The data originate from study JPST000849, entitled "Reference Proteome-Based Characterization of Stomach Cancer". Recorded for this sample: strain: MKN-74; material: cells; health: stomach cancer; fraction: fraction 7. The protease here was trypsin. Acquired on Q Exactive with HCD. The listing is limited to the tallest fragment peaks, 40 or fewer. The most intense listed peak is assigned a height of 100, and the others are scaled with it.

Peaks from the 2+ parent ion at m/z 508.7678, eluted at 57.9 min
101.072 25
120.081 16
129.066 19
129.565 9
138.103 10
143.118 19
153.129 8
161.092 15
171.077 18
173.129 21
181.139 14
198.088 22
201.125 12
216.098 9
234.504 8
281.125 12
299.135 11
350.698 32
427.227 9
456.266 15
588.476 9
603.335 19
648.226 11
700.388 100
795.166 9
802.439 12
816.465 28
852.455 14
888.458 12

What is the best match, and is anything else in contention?
#1 GASTPFQFR[Label:13C(6)] (confident)

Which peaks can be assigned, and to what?
a2 at 101.07; F immonium at 120.08; b2 at 129.07; y1 at 181.14; b3-H2O at 198.09; b3 at 216.10; b4-H2O at 299.14; y5^2 at 350.70; y3 at 456.27; y4 at 603.34; y5 at 700.39

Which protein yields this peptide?
Tax1-binding protein 1 (TAX1BP1, Q86VP1), residues 113 to 121.